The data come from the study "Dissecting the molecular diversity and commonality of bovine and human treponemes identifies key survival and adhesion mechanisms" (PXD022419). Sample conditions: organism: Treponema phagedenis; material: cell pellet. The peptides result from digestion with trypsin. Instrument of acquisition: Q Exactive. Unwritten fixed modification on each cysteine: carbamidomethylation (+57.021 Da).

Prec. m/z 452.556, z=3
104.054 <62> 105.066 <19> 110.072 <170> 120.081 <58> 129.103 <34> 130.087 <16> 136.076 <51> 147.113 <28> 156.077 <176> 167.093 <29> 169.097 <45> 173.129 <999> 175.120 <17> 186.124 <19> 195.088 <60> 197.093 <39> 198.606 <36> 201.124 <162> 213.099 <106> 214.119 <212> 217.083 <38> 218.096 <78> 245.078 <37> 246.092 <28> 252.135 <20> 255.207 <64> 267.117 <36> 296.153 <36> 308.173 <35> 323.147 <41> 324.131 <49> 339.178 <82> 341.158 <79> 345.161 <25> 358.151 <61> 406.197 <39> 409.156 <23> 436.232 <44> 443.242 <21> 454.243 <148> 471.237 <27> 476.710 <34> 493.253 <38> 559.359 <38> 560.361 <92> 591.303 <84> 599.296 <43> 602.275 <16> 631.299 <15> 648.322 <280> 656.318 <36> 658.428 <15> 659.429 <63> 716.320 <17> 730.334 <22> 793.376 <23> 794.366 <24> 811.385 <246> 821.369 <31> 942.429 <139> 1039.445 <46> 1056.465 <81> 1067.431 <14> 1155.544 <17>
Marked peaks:
* 156.077 = y1 +H
* 213.099 = y2 +G
* 341.158 = y3 +Q
* 454.243 = y4 +L
* 591.303 = y5 +H
* 296.153 = y5++
* 648.322 = y6 +G
* 811.385 = y7 +Y
* 406.197 = y7++
* 942.429 = y8 +M
* 1056.465 = y9 +N
* 1155.544 = y10 +V
* 201.124 = b2 +SI
* 195.088 = y2-H2O
* 323.147 = y3-H2O
* 324.131 = y3-NH3
* 436.232 = y4-H2O
* 631.299 = y6-NH3
* 794.366 = y7-NH3
* 1039.445 = y9-NH3
* 173.129 = a2
* 186.124 = VN-CO internal
* 214.119 = VN internal
* 218.096 = NM-CO internal
* 246.092 = NM internal
* 308.173 = GHL internal
* 345.161 = VNM internal
* 358.151 = YGH internal
* 409.156 = NMY internal
* 471.237 = YGHL internal
* 104.054 = imm. M
* 110.072 = imm. H
* 136.076 = imm. Y
Best candidate: SIVNMYGHLQGH
P(correct): 99%
Alternatives: none close
Molecular formula: C59H90N18O17S
Theoretical neutral mass: 1354.6452 Da
Explained intensity: 77%
Backbone bonds with an ion: 10 of 11
Peptide ends: one end was not made by the enzyme
Stretches of unproven order: S1-I2